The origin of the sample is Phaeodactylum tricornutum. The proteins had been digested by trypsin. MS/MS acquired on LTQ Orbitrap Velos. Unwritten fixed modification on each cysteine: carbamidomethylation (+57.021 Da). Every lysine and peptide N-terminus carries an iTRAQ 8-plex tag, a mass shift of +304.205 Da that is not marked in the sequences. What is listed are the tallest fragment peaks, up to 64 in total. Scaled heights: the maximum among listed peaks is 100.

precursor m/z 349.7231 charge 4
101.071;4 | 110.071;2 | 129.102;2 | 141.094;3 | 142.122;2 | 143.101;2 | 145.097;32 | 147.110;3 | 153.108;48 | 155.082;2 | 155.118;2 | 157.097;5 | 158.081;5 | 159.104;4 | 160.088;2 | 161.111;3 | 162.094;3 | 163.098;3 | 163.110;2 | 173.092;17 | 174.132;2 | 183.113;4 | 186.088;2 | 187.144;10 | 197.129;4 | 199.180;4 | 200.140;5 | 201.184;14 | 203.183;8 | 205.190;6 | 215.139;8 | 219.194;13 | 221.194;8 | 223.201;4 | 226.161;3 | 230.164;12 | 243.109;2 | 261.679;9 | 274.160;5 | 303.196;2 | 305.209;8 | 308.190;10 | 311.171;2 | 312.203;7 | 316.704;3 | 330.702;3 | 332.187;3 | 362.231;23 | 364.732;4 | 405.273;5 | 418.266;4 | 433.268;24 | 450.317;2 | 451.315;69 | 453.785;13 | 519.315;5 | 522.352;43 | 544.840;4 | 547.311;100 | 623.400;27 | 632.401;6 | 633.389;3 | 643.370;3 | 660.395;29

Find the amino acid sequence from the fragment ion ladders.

The 4+ precursor at m/z 349.7231 corresponds to a neutral mass of 1394.863 Da.

y ions: C-terminus first, starting mass water plus a proton (19.018):
y1 451.315: +432.297 = K(+304.21)
y2 522.352: +71.037 = A
y3 623.400: +101.048 = T
Subtract the last y ion from the whole peptide (MH+): 772.47 = an open gap

b series, N-terminal end first, starting from the mass of a proton (1.007):
b1 362.231: +361.224 = G with the terminal +304.21
b2 433.268: +71.037 = A
b3 547.311: +114.043 = N
b4 660.395: +113.084 = L/I

From b 660.395, y 623.400 and the neutral mass: 113.08 = L/I

Match = GANIITAK, mass (calc.) = 1394.871 Da. Telling L from I takes more than these masses.

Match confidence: 0.99
Peak assignments: 145.097 = int(TA-CO); 155.082 = int(TA-H2O); 173.092 = int(TA); 186.088 = int(AN); 187.144 = int(IT-CO); 197.129 = int(IT-H2O); 215.139 = int(IT); 226.161 = y1++; 261.679 = y2++; 303.196 = y3-H2O++; 305.209 = whole tag; 312.203 = y3++; 362.231 = b1+; 405.273 = a2+; 433.268 = b2+; 451.315 = y1+; 519.315 = a3+; 522.352 = y2+; 547.311 = b3+; 623.400 = y3+; 632.401 = a4+; 643.370 = b4-NH3+; 660.395 = b4+